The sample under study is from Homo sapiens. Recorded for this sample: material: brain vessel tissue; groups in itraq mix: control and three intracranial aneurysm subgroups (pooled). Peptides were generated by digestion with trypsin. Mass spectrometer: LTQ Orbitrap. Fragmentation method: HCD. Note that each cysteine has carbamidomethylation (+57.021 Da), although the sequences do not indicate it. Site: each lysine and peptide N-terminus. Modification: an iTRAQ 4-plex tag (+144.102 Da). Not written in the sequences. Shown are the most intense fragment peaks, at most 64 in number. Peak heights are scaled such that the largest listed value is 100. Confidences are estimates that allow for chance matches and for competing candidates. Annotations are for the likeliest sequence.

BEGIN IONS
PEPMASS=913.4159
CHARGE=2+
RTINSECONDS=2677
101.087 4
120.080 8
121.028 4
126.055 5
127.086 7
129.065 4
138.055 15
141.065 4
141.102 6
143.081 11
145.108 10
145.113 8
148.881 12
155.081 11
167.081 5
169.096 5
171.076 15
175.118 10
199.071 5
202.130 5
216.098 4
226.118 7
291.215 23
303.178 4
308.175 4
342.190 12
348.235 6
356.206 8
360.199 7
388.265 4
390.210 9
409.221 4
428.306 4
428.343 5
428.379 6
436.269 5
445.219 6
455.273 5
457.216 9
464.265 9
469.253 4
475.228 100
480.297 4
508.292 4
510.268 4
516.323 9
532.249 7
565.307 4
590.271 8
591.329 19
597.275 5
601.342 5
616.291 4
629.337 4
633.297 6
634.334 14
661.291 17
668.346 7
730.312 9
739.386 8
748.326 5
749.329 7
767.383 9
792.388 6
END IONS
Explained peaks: y1+ +R 175.118; y2+ +Q 303.178; y3+ +S 390.210; y5+ +PF 634.334; b3+ +AGS 360.199; b4+ +D 475.228; b5+ +G 532.249; b6+ +E 661.291; b7+ +S 748.326; b3-H2O+ 342.190; b4-H2O+ 457.216; b7-H2O+ 730.312; a6+ 633.297; imm(F) 120.080; cleaved tag 145.108
Peptide: AGSDGESIGNCPFSQR
Posterior probability: 0.99
Modified residues: only the fixed ones | Error: -0.6 ppm | Intensity explained: 40% | Bonds covered: 9 of 15 | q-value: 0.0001 | Species: Homo sapiens | Measured neutral mass: 1824.817 Da | Residues the ladder does not order: A1-S3, I8-C11, P12-F13